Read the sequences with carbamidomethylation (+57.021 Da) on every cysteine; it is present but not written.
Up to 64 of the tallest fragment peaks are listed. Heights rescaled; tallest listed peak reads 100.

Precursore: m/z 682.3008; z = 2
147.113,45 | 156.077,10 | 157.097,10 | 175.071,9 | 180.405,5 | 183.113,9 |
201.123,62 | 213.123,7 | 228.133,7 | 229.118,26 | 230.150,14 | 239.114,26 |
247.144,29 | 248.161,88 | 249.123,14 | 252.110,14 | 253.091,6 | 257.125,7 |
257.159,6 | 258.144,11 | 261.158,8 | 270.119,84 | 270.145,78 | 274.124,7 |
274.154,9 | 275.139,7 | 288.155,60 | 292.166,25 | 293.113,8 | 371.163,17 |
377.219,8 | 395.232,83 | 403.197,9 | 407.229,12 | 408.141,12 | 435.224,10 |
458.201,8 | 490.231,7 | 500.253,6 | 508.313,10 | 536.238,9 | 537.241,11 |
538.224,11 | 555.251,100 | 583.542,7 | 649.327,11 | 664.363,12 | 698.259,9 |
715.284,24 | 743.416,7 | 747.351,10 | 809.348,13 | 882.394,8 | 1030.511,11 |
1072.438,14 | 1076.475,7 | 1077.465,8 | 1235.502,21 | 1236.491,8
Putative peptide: KYEDICPSTHN - confident
Modifications: only the fixed ones
Chemical formula: C57H86N16O21S
Calculated mass: 1362.5874 Da
Precursor neutral mass: 1362.587 Da
Residues whose order the peaks leave open: E3-D4, H10-N11
Assigned peaks: 270.119 = y2, 371.163 = y3, 458.201 = y4, 555.251 = y5, 715.284 = y6, 1072.438 = y9, 1235.502 = y10, 292.166 = b2, 536.238 = b4, 649.327 = b5, 809.348 = b6, 252.110 = y2-H2O, 253.091 = y2-NH3, 537.241 = y5-H2O, 538.224 = y5-NH3, 698.259 = y6-NH3, 274.154 = b2-H2O, 275.139 = b2-NH3, 403.197 = b3-H2O, 1076.475 = b9-H2O, 1077.465 = b9-NH3, 408.141 = int. YED

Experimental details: This one is from Equus caballus. Digestion enzyme: trypsin. Dissociation method: HCD.